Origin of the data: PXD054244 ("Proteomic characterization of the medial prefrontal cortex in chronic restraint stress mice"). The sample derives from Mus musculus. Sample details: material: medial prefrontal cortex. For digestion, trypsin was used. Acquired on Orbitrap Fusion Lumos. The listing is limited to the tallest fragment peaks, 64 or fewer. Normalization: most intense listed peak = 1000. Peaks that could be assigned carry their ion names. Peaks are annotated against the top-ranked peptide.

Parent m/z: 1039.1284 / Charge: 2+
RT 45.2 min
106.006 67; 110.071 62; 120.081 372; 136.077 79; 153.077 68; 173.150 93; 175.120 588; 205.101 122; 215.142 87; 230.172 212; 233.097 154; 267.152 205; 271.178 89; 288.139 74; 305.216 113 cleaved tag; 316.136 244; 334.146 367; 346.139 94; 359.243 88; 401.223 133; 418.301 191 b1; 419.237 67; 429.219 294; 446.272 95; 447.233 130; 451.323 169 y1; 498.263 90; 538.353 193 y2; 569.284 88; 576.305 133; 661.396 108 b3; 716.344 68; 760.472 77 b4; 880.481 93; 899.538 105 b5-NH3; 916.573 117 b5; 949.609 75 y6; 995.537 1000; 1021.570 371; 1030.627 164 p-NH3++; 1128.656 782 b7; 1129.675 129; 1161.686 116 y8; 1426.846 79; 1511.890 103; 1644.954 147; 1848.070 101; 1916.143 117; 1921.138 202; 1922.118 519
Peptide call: [+304.2071]-LGWVRPDLGQLSK[+304.2071]
Conf.: 99%
Other contenders: none close
Modified residues: a TMTpro tag on the N-terminus and a TMTpro tag on K13
Molecular formula: C83[13C]14H159N21[15N]4O24
Precursor mass error: +3.9 ppm
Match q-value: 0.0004
Protein's organism: Mus musculus
Precursor neutral mass: 2076.242 Da